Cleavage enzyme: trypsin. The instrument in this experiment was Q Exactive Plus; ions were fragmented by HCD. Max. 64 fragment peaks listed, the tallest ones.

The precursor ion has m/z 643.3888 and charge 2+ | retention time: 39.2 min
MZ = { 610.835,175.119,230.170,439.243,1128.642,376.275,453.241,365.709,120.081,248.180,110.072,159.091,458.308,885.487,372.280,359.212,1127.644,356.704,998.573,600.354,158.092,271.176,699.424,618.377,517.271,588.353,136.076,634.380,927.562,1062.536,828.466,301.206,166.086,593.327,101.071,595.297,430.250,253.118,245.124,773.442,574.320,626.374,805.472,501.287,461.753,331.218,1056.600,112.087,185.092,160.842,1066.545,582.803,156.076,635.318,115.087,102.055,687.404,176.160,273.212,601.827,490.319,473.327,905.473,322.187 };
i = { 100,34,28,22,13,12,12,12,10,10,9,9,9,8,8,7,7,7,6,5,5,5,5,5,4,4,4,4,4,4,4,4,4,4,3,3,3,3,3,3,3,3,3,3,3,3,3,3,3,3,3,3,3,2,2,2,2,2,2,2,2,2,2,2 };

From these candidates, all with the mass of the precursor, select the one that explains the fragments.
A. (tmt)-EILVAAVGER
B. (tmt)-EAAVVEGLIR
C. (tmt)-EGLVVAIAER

The answer is B.

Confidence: confident, 99%
Fragment ions:
175.119: y1
458.308: y4
927.562: y9
359.212: b1
430.250: b2
501.287: b3
600.354: b4
699.424: b5
828.466: b6
885.487: b7
998.573: b8
158.092: y1-NH3
271.176: y2-NH3
331.218: a1
634.380: prec-H2O++
102.055: imm(E)
112.087: imm(R-NH3)
230.170: cleaved tag